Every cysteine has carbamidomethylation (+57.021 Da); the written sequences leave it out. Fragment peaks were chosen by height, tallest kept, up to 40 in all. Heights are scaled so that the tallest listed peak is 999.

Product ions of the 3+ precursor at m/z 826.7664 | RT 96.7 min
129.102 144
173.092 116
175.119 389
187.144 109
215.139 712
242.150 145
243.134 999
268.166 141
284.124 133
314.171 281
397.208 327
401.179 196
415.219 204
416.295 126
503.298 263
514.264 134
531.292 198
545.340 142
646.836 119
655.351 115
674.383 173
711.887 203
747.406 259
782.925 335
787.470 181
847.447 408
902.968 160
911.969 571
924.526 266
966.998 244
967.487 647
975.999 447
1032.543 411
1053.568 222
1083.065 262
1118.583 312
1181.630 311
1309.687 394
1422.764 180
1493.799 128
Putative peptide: LEATLQEEAAIQQEHLEELKR, almost certain, 99%
Precursor mass error: +0.5 ppm | Bond coverage: 18 of 20 | Species: Mus musculus | Measured neutral mass: 2477.277 Da
Annotation: 175.119 = y1, 416.295 = y3, 545.340 = y4, 674.383 = y5, 787.470 = y6, 924.526 = y7, 1053.568 = y8, 1181.630 = y9, 1309.687 = y10, 655.351 = y10++, 1422.764 = y11, 711.887 = y11++, 1493.799 = y12, 747.406 = y12++, 782.925 = y13++, 847.447 = y14++, 911.969 = y15++, 975.999 = y16++, 1032.543 = y17++, 1083.065 = y18++, 1118.583 = y19++, 243.134 = b2, 314.171 = b3, 415.219 = b4, 967.487 = b17++, 646.836 = y10-NH3++, 966.998 = y16-H2O++, 397.208 = b4-H2O, 215.139 = a2, 173.092 = int. AT, 242.150 = int. LQ

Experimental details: Sample: Mus musculus. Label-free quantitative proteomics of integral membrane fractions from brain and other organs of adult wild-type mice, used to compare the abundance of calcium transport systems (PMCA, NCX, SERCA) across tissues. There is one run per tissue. Experimental condition: genotype: wild type; material: heart; extract: integral membrane fraction (carbonate-extracted); time: adult. Protease for the digest: trypsin.